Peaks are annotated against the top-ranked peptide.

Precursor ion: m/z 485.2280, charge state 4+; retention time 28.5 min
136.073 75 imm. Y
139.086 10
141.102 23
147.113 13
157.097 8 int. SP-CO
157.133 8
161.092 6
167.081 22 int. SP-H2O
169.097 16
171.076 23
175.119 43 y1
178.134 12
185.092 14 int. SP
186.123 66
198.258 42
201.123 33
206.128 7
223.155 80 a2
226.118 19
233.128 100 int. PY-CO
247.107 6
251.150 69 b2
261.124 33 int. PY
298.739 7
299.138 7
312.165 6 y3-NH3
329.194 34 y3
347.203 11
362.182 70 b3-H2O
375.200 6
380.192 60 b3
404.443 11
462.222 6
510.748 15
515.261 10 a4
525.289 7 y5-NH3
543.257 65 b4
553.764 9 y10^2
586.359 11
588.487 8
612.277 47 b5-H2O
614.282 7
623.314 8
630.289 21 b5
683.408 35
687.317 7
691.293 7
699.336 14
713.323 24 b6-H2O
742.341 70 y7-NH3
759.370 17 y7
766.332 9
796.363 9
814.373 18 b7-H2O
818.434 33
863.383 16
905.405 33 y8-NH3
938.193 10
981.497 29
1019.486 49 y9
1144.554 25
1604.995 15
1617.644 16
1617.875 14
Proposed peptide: HIEYSTTSPYGC[+57.0215]GRPGR [very high, 99%]
Modifications: carbamidomethylation on C12; Formula: C82H124N26O27S; Theoretical neutral mass: 1936.8850 Da; Mass error: -1.1 ppm; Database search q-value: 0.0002; Protein: Small ribosomal subunit protein uS4 (G4VTQ8); Protein positions: 155-171; Measured neutral mass: 1936.883 Da

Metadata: This sample is of Schistosoma mansoni origin. Experimental condition: material: esophageal fragment; time: adult, 45 days after mouse infection. The proteins underwent trypsin digestion.